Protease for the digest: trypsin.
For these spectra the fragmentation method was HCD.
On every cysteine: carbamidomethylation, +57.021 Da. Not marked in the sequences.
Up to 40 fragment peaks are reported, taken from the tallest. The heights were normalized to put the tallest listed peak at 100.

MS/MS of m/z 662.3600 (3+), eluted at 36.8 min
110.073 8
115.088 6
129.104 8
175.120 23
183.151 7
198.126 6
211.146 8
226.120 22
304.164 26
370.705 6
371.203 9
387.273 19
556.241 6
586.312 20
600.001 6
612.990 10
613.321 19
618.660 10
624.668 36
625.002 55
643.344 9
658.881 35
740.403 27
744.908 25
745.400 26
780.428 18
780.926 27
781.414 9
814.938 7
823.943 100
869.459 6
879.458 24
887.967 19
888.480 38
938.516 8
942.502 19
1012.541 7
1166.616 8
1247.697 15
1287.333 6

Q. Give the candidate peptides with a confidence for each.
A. LPQSAGDLVRAHPPLEER (confidence 99%)

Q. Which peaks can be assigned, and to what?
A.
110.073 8 Imm-H
115.088 6 n/a
129.104 8 n/a
175.120 23 y1
183.151 7 a2
198.126 6 internal PQ-28
211.146 8 b2
226.120 22 internal PQ
304.164 26 y2
370.705 6 y6^2
371.203 9 n/a
387.273 19 n/a
556.241 6 internal PQSAGD
586.312 20 n/a
600.001 6 n/a
612.990 10 n/a
613.321 19 n/a
618.660 10 n/a
624.668 36 y17^3
625.002 55 y17^3 13C
643.344 9 y5
658.881 35 y11^2
740.403 27 y6
744.908 25 y13^2
745.400 26 n/a
780.428 18 y14^2
780.926 27 y14^2 13C
781.414 9 n/a
814.938 7 y15-18^2
823.943 100 y15^2
869.459 6 n/a
879.458 24 y16-17^2
887.967 19 y16^2
888.480 38 n/a
938.516 8 n/a
942.502 19 n/a
1012.541 7 n/a
1166.616 8 n/a
1247.697 15 n/a
1287.333 6 n/a